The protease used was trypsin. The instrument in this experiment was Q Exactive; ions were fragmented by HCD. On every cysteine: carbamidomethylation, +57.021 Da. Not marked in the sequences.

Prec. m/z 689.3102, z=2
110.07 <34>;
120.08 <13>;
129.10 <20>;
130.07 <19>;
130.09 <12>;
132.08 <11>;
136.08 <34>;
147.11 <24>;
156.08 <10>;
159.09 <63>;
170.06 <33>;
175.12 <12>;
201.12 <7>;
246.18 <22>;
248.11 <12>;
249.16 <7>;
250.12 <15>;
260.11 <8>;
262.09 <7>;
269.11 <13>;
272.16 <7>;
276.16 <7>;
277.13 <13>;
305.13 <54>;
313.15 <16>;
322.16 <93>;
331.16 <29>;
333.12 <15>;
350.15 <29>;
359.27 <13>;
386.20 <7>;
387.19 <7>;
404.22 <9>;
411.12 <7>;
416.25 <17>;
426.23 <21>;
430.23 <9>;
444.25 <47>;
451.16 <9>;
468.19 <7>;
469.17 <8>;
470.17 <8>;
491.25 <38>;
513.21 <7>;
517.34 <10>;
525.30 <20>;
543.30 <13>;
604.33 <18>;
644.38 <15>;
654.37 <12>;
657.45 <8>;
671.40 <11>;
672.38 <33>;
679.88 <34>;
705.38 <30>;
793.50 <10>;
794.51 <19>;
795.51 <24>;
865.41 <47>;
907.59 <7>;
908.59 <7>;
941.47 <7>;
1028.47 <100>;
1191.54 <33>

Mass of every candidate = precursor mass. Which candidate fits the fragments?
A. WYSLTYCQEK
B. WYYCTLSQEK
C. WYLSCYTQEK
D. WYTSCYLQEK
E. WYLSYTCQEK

Candidate B. Ion matches (b and y): 6 for A, 11 for B, 6 for C, 6 for D and 6 for E.

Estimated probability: 0.99
Ions assigned:
129.10  y1-H2O
130.09  y1-NH3
136.08  Y immonium
147.11  y1
159.09  W immonium
201.12  LS internal
262.09  CT internal
276.16  y2
322.16  a2
350.15  b2
386.20  y3-H2O
387.19  y3-NH3
404.22  y3
430.23  TLSQ internal
491.25  y4
513.21  b3
604.33  y5
705.38  y6
865.41  y7
1028.47  y8
1191.54  y9